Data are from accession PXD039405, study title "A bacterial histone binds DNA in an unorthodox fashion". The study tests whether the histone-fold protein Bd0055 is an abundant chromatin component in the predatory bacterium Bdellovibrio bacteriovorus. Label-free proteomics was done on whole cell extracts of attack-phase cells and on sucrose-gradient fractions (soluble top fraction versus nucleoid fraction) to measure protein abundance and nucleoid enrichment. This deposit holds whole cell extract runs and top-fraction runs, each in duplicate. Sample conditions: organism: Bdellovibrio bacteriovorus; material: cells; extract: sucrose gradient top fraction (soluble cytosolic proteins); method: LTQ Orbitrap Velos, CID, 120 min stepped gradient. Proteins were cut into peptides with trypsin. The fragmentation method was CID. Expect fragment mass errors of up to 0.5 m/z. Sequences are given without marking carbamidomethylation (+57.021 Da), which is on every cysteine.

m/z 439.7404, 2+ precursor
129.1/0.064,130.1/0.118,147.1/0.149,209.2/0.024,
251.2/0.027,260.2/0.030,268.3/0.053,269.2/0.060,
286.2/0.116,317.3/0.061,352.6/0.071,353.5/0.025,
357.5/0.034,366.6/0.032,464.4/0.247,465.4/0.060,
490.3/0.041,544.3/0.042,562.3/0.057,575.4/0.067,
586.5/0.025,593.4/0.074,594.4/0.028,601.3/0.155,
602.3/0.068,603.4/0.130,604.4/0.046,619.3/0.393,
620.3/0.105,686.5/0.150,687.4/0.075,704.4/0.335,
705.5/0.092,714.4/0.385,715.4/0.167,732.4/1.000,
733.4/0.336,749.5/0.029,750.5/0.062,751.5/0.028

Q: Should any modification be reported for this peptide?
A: None to report.

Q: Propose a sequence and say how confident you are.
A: EREFGIK [99%]

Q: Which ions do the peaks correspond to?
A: 732.4 b(6)+, 619.3 b(5)+, 714.4 b(6)-H2O+, 733.4 b(6)+ iso1, 704.4 a(6)+, 464.4 y(4)+, 601.3 b(5)-H2O+, 147.1 y(1)+, 130.1 y(1)-NH3+, 286.2 b(2)+, 620.3 b(5)+ iso1, 593.4 y(5)+, 575.4 y(5)-H2O+, 129.1 y(1)-H2O+, 317.3 y(3)+, 269.2 b(2)-NH3+, 465.4 y(4)+ iso1, 562.3 b(4)+, 268.3 b(2)-H2O+, 544.3 b(4)-H2O+, 260.2 y(2)+, 749.5 y(6)+, 594.4 y(5)+ iso1

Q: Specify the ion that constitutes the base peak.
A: It is b(6)+ at m/z 732.4: the first 6 residues (EREFGI), charge 1+.